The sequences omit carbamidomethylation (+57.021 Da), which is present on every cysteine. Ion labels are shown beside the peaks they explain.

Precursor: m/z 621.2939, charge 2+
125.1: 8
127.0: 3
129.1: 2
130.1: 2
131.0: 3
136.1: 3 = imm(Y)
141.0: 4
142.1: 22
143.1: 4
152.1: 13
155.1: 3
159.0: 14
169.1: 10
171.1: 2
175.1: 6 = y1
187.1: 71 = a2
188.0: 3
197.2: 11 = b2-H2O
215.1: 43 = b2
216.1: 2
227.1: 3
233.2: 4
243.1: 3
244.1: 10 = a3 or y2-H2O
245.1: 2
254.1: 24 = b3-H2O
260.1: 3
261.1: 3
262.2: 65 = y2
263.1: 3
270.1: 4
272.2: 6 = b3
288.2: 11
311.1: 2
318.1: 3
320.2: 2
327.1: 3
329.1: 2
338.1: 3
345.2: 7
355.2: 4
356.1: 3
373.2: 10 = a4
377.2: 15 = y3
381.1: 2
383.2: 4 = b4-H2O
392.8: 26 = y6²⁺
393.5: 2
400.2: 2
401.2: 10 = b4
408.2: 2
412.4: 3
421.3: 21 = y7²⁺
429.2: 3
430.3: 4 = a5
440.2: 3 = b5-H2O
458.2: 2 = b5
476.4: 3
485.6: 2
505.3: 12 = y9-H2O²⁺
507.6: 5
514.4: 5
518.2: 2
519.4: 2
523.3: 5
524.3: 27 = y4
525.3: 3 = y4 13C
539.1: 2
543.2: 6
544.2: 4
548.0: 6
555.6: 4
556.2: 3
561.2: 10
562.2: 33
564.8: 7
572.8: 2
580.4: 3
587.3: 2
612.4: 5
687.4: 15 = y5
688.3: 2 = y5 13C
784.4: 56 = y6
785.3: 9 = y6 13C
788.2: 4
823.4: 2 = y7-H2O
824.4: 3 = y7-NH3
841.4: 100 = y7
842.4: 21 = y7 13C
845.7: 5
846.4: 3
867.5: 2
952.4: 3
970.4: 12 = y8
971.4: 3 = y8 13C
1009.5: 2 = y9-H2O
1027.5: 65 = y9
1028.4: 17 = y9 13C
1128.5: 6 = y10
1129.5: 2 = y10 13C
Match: LTGEGPYFDSR - 0.99
Modifications: none; Mass error: +0.7 ppm; Cleavages seen: 10 of 10; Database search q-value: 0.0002; From protein: Tol-Pal system protein TolB (tolB, A0ABU5LV43); Position in protein: 192-202

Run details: The study's record names Rhizobium sp. Leaf68 and Sphingomonas sp. Leaf257. Peptides were produced with trypsin as the protease. The fragmentation method was HCD, and the measurements were made on Orbitrap Fusion. Fragment m/z values are accurate only to about 0.5.